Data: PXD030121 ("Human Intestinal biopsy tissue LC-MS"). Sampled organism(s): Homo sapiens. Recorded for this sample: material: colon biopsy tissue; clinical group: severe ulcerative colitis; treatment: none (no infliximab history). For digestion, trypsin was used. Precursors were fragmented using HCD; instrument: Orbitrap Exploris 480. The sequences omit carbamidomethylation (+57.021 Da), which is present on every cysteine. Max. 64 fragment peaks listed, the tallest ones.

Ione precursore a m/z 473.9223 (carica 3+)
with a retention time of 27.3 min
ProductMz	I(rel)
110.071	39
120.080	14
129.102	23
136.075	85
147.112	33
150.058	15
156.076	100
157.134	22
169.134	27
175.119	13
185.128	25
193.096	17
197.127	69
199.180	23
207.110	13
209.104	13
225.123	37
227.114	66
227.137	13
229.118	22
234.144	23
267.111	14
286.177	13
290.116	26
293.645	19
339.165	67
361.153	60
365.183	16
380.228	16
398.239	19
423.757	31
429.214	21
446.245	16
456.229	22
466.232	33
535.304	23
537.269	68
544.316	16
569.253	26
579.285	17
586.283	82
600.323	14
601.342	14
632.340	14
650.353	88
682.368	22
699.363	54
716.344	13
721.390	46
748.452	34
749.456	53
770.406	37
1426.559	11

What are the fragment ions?
147.112 = y1 +K | 365.183 = y3 +SM | 466.232 = y4 +T | 537.269 = y5 +A | 650.353 = y6 +L | 721.390 = y7 +A | 586.283 = b5 | 293.645 = b5(2+) | 699.363 = b6 +L | 770.406 = b7 +A | 129.102 = y1-H2O | 632.340 = y6-H2O | 569.253 = b5-NH3 | 286.177 = LAT internal

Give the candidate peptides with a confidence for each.
  KAEEQLALATSMK (0.99)